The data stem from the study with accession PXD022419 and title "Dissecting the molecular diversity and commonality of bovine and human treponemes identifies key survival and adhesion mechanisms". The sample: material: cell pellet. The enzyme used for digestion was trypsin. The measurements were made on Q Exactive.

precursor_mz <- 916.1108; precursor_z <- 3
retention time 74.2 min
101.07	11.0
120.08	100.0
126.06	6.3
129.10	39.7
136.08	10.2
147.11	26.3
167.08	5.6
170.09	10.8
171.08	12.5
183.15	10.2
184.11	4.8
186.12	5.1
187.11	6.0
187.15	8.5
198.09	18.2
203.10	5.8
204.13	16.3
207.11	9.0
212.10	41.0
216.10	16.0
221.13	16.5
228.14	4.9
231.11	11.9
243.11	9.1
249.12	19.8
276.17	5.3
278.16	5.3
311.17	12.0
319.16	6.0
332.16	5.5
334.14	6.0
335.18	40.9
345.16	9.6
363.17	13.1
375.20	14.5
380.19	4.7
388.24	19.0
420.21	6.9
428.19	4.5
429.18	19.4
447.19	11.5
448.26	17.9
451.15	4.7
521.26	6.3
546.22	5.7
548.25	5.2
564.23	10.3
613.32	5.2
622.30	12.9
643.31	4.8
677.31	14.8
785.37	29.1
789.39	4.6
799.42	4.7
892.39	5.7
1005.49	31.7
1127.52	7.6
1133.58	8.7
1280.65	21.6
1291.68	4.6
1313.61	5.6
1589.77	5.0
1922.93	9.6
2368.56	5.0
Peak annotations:
m/z 147.11: y1+ +K
m/z 204.13: y2+ +G
m/z 319.16: y3+ +D
m/z 420.21: y4+ +T
m/z 521.26: y5+ +T
m/z 622.30: y6+ +T
m/z 785.37: y7+ +Y
m/z 1127.52: y10+ +DNI
m/z 1313.61: y12+ +SV
m/z 1922.93: y18+
m/z 451.15: b4+
m/z 564.23: b5+ +L
m/z 677.31: b6+ +I
m/z 129.10: y1-H2O+
m/z 186.12: y2-H2O+
m/z 187.11: y2-NH3+
m/z 171.08: b2-H2O+
m/z 546.22: b5-H2O+
m/z 613.32: b6-CH4SO+
m/z 311.17: int PNV
m/z 334.14: int FAD
m/z 120.08: imm. F
m/z 136.08: imm. Y
Top hit: TSDM[+15.9949]LIFADIPNVSVDNIYTTTDGK
Estimated confidence: secure, 99%
Modifications: oxidation on M4; Chemical formula: C119H188N28O44S; Precursor mass error: +1.8 ppm; Cleavages seen: 13 of 24; From protein: Sugar ABC transporter substrate-binding protein (FUT82_05780, A0AAE6M7A2); Residues: 201-225
Probably co-isolated: QSFTFTIGTEQNLFKLDDDVIGMK (3+), giving b2+ 216.10, y2+ 278.16, y3+ 335.18, b3+ 363.17, y4+ 448.26, y9+ 1005.49, y10+ 1133.58, y11+ 1280.65